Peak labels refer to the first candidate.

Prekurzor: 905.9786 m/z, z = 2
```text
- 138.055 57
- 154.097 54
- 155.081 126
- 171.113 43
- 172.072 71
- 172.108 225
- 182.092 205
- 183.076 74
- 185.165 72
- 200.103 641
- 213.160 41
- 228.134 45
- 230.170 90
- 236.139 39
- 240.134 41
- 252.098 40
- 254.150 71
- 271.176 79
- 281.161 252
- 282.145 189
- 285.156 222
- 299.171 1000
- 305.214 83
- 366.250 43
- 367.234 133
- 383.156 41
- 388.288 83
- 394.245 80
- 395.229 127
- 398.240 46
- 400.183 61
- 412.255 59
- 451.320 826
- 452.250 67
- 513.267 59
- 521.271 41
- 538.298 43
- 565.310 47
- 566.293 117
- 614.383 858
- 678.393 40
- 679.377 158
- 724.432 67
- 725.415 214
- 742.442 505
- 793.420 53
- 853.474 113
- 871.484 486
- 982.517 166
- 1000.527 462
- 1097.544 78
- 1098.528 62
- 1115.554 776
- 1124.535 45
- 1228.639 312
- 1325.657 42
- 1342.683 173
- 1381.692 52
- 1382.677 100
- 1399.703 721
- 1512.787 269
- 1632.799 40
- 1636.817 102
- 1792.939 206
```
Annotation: y1 +K[+304.2071] at 451.320, y2 +Y at 614.383, y3 +Q at 742.442, y4 +E at 871.484, y5 +E at 1000.527, y6 +D at 1115.554, y7 +L at 1228.639, y8 +N at 1342.683, y9 +G at 1399.703, y10 +I at 1512.787, b2 +QA at 200.103, b3 +V at 299.171, b4 +I at 412.255, y3-H2O at 724.432, y3-NH3 at 725.415, y4-H2O at 853.474, y5-H2O at 982.517, y6-H2O at 1097.544, y6-NH3 at 1098.528, y8-NH3 at 1325.657, y9-H2O at 1381.692, y9-NH3 at 1382.677, b2-H2O at 182.092, b2-NH3 at 183.076, b3-H2O at 281.161, b3-NH3 at 282.145, b4-H2O at 394.245, b4-NH3 at 395.229, b5-NH3 at 452.250, b6-H2O at 565.310, b6-NH3 at 566.293, b7-H2O at 678.393, b7-NH3 at 679.377, b8-H2O at 793.420, a2 at 172.108, a3 at 271.176, int. AV at 171.113, int. GN at 172.072, int. VI-CO at 185.165, int. VI at 213.160, int. NL at 228.134, int. IGN at 285.156, int. IGNL at 398.240, int. GNLD at 400.183, whole tag at 305.214
Likeliest peptide: QAVIGNLDEEQYK[+304.2071]
Confidence in the match: confident, 99%
Molecular formula: C73[13C]7H128N18[15N]2O27
Monoisotopic mass: 1809.9433 Da
Mass error: -0.4 ppm
Cleavages seen: 11 of 12
Precursor neutral mass: 1809.943 Da

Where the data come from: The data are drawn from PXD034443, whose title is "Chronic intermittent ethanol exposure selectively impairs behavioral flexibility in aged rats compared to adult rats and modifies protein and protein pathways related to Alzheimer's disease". The sample was taken from Rattus norvegicus. Recorded for this sample: material: hippocampus; time: young adult (8 weeks old at start); tmt mix: ethanol gavage and water gavage rats; fraction: 9. Peptides were generated by digestion with trypsin. Note that the instrument was Q Exactive HF.